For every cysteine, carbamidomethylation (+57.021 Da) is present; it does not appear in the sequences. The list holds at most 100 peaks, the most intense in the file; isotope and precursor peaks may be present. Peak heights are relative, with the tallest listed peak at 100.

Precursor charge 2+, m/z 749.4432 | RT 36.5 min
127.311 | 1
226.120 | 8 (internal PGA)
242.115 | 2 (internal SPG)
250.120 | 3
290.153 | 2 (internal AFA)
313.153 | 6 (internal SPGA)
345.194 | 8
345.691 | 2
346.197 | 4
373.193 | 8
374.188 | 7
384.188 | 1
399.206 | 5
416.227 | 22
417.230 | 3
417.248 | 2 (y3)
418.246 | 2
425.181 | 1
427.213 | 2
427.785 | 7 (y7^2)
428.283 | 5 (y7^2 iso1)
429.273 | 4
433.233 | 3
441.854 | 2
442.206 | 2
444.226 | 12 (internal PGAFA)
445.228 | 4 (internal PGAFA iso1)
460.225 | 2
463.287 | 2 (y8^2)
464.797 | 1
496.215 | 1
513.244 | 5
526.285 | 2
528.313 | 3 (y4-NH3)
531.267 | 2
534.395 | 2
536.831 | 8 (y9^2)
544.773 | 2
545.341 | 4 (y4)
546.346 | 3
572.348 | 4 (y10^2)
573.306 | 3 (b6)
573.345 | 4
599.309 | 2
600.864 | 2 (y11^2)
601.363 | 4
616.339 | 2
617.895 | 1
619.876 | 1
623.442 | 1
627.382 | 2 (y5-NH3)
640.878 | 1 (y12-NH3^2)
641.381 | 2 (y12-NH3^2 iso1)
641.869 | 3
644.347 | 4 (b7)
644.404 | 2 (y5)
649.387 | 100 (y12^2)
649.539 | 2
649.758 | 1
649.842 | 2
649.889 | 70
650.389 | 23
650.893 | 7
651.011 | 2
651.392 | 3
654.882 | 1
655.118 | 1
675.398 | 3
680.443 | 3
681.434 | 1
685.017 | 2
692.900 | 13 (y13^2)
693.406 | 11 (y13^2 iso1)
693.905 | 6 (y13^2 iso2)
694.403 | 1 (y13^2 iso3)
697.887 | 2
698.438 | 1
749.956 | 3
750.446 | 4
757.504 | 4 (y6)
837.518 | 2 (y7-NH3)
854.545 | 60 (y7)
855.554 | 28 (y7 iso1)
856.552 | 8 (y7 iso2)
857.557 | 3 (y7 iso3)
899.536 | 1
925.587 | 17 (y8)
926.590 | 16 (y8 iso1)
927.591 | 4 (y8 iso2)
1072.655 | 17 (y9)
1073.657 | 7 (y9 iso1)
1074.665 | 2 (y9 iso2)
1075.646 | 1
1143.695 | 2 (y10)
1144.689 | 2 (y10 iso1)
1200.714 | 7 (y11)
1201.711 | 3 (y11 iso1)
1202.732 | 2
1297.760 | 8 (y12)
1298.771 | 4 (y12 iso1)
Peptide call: ISPGAFAPLVKLER - confident, 99%
Theoretical neutral mass: 1496.8715 Da
Cleavages seen: 11 of 13
Precursor neutral mass: 1496.872 Da
Stretches of unproven order: L12-R14

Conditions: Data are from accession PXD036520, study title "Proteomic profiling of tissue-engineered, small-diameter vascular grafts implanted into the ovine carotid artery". Biological source: Ovis aries. Digestion: trypsin. Measurements were performed with timsTOF Pro as the instrument.